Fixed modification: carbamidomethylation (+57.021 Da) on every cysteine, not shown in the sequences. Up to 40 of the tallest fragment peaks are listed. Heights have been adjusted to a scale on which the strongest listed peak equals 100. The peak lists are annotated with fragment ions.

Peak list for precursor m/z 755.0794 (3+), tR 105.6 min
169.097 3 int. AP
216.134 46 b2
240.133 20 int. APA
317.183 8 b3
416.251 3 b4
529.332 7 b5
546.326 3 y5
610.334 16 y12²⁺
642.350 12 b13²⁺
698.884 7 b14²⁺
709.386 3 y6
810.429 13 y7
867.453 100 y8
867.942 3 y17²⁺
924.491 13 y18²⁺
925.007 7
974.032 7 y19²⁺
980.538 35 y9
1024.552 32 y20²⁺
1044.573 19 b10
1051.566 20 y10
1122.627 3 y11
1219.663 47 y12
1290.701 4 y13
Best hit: SKTVINSDKAPAAIGTYSQAIK
Certainty: secure
Calculated monoisotopic mass: 2262.2220 Da; Precursor mass error: -2.5 ppm; Backbone bonds with an ion: 13 of 21; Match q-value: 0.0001; Source protein: Aminoacrylate/iminopropionate hydrolase/deaminase (ridA, Q88C80); Residues: 2-23; Protein's organism: Pseudomonas putida; Measured neutral mass: 2262.216 Da; Stretches of unproven order: S1-K2, N6-K9, S18-K22

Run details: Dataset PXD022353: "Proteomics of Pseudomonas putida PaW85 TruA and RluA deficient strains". Material from Pseudomonas putida KT2440 was analysed. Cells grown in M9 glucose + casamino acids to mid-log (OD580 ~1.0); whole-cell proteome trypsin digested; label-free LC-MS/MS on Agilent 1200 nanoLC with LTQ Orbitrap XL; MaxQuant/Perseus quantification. Sample details: strain: PaW85 (KT2440 isogenic); material: whole cells; genotype: truA deletion; medium: M9 glucose + casamino acids; time: mid-log phase. The proteins had been digested by trypsin. Measurements were performed with LTQ Orbitrap XL as the instrument.